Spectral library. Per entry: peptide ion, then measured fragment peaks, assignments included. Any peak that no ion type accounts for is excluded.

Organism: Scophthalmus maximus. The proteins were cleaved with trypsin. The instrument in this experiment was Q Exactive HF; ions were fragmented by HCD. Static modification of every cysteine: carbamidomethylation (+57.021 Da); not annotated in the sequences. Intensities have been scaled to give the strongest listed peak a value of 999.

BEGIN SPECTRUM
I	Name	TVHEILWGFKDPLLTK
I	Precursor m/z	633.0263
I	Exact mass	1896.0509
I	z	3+
[110.071,296] (immonium H)
[120.081,314] (immonium F)
[129.102,391] (y1-H2O)
[130.086,127] (y1-NH3)
[147.113,282] (y1)
[159.092,169] (immonium W)
[173.129,530] (a2)
[183.150,62] (internal-PL-CO)
[201.124,143] (b2)
[211.144,93] (internal-PL)
[215.140,53] (internal-LT)
[248.160,219] (y2)
[267.109,95] (internal-HE)
[338.184,142] (b3)
[361.246,98] (y3)
[380.192,51] (internal-HEI)
[407.759,52] (y7^2)
[467.224,113] (b4)
[481.288,54] (y8^2)
[493.280,52] (internal-HEIL)
[509.800,59] (y9^2)
[566.319,999] (y14^3)
[571.383,351] (y5)
[580.307,90] (b5)
[627.351,63] (prec-NH3^3)
[663.840,72] (b11^2)
[686.418,99] (y6)
[693.391,83] (b6)
[712.379,55] (b12^2)
[715.924,69] (y12^2)
[780.453,140] (y13^2)
[814.514,68] (y7)
[848.974,280] (y14^2)
[879.485,47] (b7)
[936.489,104] (b8)
[1018.597,129] (y9)
[1204.685,50] (y10)
END SPECTRUM
P(correct): 99%